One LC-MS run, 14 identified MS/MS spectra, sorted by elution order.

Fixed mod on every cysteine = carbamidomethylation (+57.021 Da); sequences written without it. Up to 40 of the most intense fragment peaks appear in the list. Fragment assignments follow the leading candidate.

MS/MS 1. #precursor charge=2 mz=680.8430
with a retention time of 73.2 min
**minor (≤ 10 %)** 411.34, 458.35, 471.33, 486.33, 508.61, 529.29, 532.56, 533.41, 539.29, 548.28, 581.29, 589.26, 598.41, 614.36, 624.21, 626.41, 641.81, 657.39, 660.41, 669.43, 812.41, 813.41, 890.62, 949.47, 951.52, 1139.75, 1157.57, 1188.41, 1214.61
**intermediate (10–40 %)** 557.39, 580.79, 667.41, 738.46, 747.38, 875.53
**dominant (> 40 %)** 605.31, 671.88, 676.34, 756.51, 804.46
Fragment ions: y6 = 605.31, y7 +A = 676.34, y8 +A = 747.38, y9 +G = 804.46, y10 +A = 875.53, y12^2 +WV = 580.79, b4 = 486.33, b5 +A = 557.39, b6 +G = 614.36, b8 +AA = 756.51, b12 = 1157.57, b13 +G = 1214.61, b5-H2O = 539.29, b7-H2O = 667.41, b8-H2O = 738.46, a4 = 458.35, a5 = 529.29, a7 = 657.39, prec-H2O^2 = 671.88
Call: VTWVAGAAPSGCGK, confident
Modified residues: only the fixed ones; Chemical formula: C59H93N17O18S; Monoisotopic mass: 1359.6605 Da

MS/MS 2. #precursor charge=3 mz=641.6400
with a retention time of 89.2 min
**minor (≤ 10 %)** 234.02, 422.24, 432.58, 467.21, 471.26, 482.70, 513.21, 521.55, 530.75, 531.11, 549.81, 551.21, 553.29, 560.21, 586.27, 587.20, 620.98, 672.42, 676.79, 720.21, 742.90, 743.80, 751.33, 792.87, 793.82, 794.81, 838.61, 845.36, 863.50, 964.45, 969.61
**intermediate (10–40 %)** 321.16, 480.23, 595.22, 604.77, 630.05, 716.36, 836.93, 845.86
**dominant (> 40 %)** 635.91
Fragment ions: y2 +SK = 234.02, y3 +S = 321.16, y4 +T = 422.24, y5 +M = 553.29, y6 +Y = 716.36, y7 +F = 863.50, y8 +T = 964.45, y8^2 = 482.70, b10^2 = 480.23, b11^2 +T = 530.75, b12^2 +F = 604.77, b14^2 +YM = 751.33, b16^2 +TS = 845.86, b10-H2O^2 = 471.26, b12-H2O^2 = 595.22, b13-H2O^2 = 676.79, b15-H2O^2 = 792.87, prec-H2O^3 = 635.91
Call: ATHEYGAGTATFYMTSSK, fairly confident
Modified residues: none; Chemical formula: C84H123N21O29S; Monoisotopic mass: 1921.8516 Da

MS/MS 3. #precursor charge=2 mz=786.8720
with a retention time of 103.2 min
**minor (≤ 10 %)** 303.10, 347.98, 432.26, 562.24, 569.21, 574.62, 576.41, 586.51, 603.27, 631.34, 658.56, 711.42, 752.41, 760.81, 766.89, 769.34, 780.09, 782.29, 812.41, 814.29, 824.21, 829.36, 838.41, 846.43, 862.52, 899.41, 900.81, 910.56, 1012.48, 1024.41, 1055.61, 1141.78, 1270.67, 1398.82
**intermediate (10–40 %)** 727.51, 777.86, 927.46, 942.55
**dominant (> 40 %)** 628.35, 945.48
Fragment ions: y2 +QR = 303.10, y3 +E = 432.26, y5 +PV = 628.35, y6 +V = 727.51, y8 +SQ = 942.55, y9 +L = 1055.61, b5 = 631.34, b7 +SQ = 846.43, b8 +V = 945.48, b11 +PVE = 1270.67, b12 +Q = 1398.82, y7-NH3 = 838.41, b7-NH3 = 829.36, b8-H2O = 927.46, a5 = 603.27, prec-H2O^2 = 777.86
Call: WTDDLSQVPVEQR, confident
Modified residues: none; Chemical formula: C68H105N19O24; Monoisotopic mass: 1571.7580 Da

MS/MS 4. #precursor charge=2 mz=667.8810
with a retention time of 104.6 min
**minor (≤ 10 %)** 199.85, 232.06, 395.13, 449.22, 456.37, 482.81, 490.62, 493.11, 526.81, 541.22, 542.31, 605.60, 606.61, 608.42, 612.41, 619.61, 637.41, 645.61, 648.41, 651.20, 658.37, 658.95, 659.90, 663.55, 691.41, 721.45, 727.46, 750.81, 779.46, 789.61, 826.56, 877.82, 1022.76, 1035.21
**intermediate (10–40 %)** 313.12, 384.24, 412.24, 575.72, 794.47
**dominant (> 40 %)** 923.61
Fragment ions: y2 +GR = 232.06, y7 = 727.46, y8 +V = 826.56, y9 +P = 923.61, y10 +V = 1022.76, y11^2 +Q = 575.72, b3 +IAQ = 313.12, b4 +V = 412.24, b6 +PV = 608.42, b8 +GE = 794.47, b7-NH3 = 648.41, a4 = 384.24, a7 = 637.41, prec-H2O^2 = 658.95
Call: IAQVPVGEPVLGR, confident
Modified residues: none; Chemical formula: C60H103N17O17; Monoisotopic mass: 1333.7718 Da

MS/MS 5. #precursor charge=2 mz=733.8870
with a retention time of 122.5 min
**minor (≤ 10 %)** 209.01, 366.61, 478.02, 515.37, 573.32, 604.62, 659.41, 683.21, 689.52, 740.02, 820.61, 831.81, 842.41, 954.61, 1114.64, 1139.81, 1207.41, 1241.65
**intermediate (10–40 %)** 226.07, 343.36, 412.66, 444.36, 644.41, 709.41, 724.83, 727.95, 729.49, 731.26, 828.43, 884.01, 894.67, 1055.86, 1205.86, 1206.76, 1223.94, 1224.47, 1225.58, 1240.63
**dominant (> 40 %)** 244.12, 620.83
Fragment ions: y2 +PK = 244.12, y3 +V = 343.36, y4 +T = 444.36, y5 +A = 515.37, y6 +E = 644.41, y7 +S = 731.26, y7^2 = 366.61, y8 +Y = 894.67, y10 +WC = 1240.63, y10^2 = 620.83, b4 = 573.32, y2-H2O = 226.07, prec-H2O^2 = 724.83, y10 iso1 = 1241.65
Call: LLWCYSEATVPK, confident
Modified residues: only the fixed ones; Chemical formula: C68H103N15O19S; Monoisotopic mass: 1465.7275 Da

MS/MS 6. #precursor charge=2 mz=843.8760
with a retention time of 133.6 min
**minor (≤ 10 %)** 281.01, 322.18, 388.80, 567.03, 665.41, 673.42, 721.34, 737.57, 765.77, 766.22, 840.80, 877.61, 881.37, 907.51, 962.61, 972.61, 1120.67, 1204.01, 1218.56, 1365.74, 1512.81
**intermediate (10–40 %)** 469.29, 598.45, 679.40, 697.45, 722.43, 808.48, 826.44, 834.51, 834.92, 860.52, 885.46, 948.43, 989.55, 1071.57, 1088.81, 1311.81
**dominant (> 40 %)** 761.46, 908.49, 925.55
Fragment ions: y2 +FR = 322.18, y3 +F = 469.29, y5 +GF = 673.42, y7 +CD = 948.43, y9 +AT = 1120.67, y11^2 +YC = 722.43, y12^2 +S = 766.22, b10 = 1071.57, b11 +F = 1218.56, b12 +F = 1365.74, y4-H2O = 598.45, b7-H2O = 721.34, b8-H2O = 881.37, prec-H2O^2 = 834.92
Call: GVSYCATCDGFFFR, confident
Modified residues: only the fixed ones; Chemical formula: C75H103N19O22S2; Monoisotopic mass: 1685.6966 Da

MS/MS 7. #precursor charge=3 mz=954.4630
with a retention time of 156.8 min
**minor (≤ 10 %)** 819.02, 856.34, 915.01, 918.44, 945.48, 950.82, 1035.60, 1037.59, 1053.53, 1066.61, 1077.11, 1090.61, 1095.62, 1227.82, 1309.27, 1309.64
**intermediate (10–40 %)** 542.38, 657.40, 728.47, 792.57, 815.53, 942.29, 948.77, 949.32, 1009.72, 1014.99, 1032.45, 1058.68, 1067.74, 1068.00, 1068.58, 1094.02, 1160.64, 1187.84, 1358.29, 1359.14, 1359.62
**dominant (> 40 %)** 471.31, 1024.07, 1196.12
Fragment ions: y5 = 471.31, y6 +A = 542.38, y7 +D = 657.40, y8 +A = 728.47, y9 +S = 815.53, y11 +GY = 1035.60, y22^2 = 1077.11, b11 = 1009.72, b13 +FA = 1227.82, b18^2 = 856.34, b21^2 +DGY = 1024.07, b22^2 +S = 1067.74, b24^2 +AD = 1160.64, b25^2 +A = 1196.12, b29^2 = 1358.29, b21-H2O^2 = 1014.99, b22-H2O^2 = 1058.68, b23-H2O^2 = 1094.02, b16^2 or b9-H2O = 792.57, prec-H2O^3 = 948.77
Call: TIIGGAPVTQAFADQIGADGYSADAPGAVK, fairly confident
Modified residues: none; Chemical formula: C126H197N33O43; Monoisotopic mass: 2860.4243 Da

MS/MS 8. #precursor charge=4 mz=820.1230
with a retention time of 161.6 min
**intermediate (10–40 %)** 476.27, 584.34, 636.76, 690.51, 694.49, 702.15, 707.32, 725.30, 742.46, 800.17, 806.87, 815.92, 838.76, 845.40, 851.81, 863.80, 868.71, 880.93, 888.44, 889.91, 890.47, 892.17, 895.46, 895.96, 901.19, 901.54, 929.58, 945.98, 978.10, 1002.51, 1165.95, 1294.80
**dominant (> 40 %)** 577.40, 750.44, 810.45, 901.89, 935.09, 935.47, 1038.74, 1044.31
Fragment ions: y4 = 476.27, y5 +T = 577.40, y6 +I = 690.51, y13^2 = 702.15, y14^2 +P = 750.44, y15^2 +L = 806.87, y16^2 +Y = 888.44, y17^2 +D = 945.98, b11^2 = 636.76, b12^2 +D = 694.49, b15^2 +DYL = 889.91, b17^2 +PK = 1002.51, b21^2 = 1165.95, b23^2 +EE = 1294.80, b23^3 = 863.80, b24^3 +I = 901.19, b25^3 +T = 935.09, b26^3 +E = 978.10, b15-H2O^2 = 880.93, b16-H2O^2 = 929.58, prec-H2O^4 = 815.92
Call: YSHYDGMSMEADDYLPKPASAEEITESLK, confident
Modified residues: none; Chemical formula: C142H213N33O52S2; Monoisotopic mass: 3276.4479 Da

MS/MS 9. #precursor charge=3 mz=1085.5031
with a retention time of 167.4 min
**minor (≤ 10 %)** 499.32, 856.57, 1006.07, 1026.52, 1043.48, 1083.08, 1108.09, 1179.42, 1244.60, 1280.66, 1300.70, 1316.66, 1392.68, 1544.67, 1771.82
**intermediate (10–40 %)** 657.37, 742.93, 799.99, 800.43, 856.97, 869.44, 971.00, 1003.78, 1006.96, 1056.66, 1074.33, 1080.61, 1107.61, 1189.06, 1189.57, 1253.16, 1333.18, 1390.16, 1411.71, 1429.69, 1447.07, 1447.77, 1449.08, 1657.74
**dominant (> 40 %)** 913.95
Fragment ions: y5 = 657.37, y24^2 = 1447.07, b8 = 1043.48, b11 +TTA = 1316.66, b12 +I = 1429.69, b13 +D = 1544.67, b14 +I = 1657.74, b15 +N = 1771.82, b8-NH3 = 1026.52, b12-H2O = 1411.71
Call: TFLDNCEYTTAIDINPNYIKPNGMMYR, fairly confident
Modified residues: only the fixed ones; Chemical formula: C143H216N36O45S3; Monoisotopic mass: 3253.4882 Da

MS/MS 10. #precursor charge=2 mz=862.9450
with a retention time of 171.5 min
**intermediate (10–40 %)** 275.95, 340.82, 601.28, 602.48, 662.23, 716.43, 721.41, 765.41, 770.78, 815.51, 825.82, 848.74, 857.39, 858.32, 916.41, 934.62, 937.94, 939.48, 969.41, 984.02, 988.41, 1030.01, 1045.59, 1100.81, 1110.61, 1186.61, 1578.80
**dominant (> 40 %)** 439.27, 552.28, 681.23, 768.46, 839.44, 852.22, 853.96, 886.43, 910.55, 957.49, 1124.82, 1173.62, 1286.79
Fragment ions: y3 +YEK = 439.27, y4 +L = 552.28, y5 +E = 681.23, y6 +S = 768.46, y7 +A = 839.44, y8 +A = 910.55, y10 +DV = 1124.82, b6 = 601.28, b7 +D = 716.43, b8 +V = 815.51, b9 +A = 886.43, b10 +A = 957.49, b12 +SE = 1173.62, b13 +L = 1286.79, b15 +YE = 1578.80, b10-H2O = 939.48, a3 or y2 = 275.95, prec-H2O^2 = 853.96
Call: DMGLALDVAASELYEK, confident
Modified residues: none; Chemical formula: C75H121N17O27S; Monoisotopic mass: 1723.8339 Da

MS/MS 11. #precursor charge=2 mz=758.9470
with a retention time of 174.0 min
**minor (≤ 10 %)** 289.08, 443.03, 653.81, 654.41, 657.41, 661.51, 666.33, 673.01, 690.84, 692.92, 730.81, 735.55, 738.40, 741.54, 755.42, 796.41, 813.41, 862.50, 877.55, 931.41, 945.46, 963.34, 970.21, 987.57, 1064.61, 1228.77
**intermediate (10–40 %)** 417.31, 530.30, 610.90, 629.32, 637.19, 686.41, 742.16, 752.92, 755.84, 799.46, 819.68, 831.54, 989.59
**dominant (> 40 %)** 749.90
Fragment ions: y2 +NR = 289.08, y3 +Q = 417.31, y4 +I = 530.30, y5 +V = 629.32, y6 +G = 686.41, y7 +L = 799.46, b7 = 831.54, b9 +GV = 987.57, b11 +IQ = 1228.77, y8-NH3 = 945.46, b7-H2O = 813.41, prec-H2O^2 = 749.90
Call: DLVQVYLGVIQNR, confident
Modified residues: none; Chemical formula: C68H113N19O20; Monoisotopic mass: 1515.8409 Da

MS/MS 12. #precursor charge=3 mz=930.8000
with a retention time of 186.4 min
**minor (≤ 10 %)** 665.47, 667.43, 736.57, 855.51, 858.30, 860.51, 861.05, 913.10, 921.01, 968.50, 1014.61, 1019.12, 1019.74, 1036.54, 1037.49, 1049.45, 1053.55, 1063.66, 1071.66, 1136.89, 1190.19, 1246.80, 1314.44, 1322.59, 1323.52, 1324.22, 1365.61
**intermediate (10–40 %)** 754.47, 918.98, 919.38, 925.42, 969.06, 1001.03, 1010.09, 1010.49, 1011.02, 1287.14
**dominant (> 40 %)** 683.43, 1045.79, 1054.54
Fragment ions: y7 = 683.43, y8 +A = 754.47, y9 +T = 855.51, y11 +ES = 1071.66, b6 = 667.43, b10 = 1049.45, b16^2 = 860.51, b18^2 +ES = 968.50, b19^2 +T = 1019.12, b20^2 +A = 1054.54, y7-H2O = 665.47, b19-H2O^2 = 1010.09, b20-H2O^2 = 1045.79
Call: VTTAFFPVGESEVELLESTAPDGPVAK, fairly confident
Modified residues: none; Chemical formula: C126H196N28O43; Monoisotopic mass: 2789.4011 Da

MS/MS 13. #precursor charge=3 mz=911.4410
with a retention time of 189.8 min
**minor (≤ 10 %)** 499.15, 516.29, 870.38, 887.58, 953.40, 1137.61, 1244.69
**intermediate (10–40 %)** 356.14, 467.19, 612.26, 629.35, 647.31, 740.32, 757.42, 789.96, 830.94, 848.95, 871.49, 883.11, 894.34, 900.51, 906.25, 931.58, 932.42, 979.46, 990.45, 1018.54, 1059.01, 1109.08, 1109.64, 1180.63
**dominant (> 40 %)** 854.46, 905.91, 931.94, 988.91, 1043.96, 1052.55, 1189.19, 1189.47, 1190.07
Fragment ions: y8 = 1018.54, y10^2 +FQ = 647.31, y13^2 +PGM = 789.96, y14^2 +W = 883.11, y15^2 +P = 931.94, y16^2 +N = 988.91, y17^2 +Q = 1052.55, y18^2 +I = 1109.08, y19^2 +C = 1189.47, y20^3 +I = 830.94, b4 = 356.14, b5 +C = 516.29, b6 +I = 629.35, b7 +Q = 757.42, b8 +N = 871.49, y7-NH3 = 900.51, y16-H2O^2 = 979.46, b5-NH3 = 499.15, b6-NH3 = 612.26, b7-NH3 = 740.32, b10-NH3 = 1137.61, b15-H2O^2 = 848.95
Call: AGNICIQNPWPGMFQTIWGDRDR, fairly confident
Modified residues: only the fixed ones; Chemical formula: C120H178N36O34S2; Monoisotopic mass: 2731.2748 Da

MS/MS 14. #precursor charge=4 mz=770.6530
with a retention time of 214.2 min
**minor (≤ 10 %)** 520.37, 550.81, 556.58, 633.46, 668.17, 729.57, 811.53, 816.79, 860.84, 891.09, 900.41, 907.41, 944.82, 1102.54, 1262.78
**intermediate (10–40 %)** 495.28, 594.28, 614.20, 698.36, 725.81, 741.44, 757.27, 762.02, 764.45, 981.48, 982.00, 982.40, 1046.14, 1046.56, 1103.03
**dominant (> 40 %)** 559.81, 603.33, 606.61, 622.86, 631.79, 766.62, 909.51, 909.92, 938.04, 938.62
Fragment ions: y15^2 = 860.84, y16^2 +P = 909.92, y16^3 = 606.61, y17^2 +G = 938.04, y18^2 +S = 981.48, y19^2 +E = 1046.14, y20^2 +L = 1103.03, b5 = 520.37, b6 +L = 633.46, b9^2 +DQL = 495.28, b10^2 +E = 559.81, b11^2 +S = 603.33, b12 +G = 1262.78, b12^2 = 631.79, y16-H2O^2 = 900.41, b14-H2O^2 = 764.45
Call: HATPLLDQLESGPWPSFVSDLKQEAASR, fairly confident
Modified residues: none; Chemical formula: C137H211N37O44; Monoisotopic mass: 3078.5411 Da

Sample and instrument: The analysed material came from Desulfosarcina variabilis str. Montpellier. Desulfosarcina variabilis 3be13, a sulfate-reducing bacterium, was grown on different organic substrates and analysed by shotgun proteomics. The design compares protein abundance across substrate adaptation conditions with biological replicates. Cell pellets lysed in urea/thiourea, reduced, alkylated, trypsin digested in solution; nanoLC 240-min gradient, captive spray, amaZon speed ETD ion trap, positive mode, top 20 MS/MS. Sample details: strain: 3be13; material: cell pellet. Digestion of the proteins employed trypsin. Spectrometer: Bruker Daltonics amaZon series. Expect fragment mass errors of up to 0.5 m/z.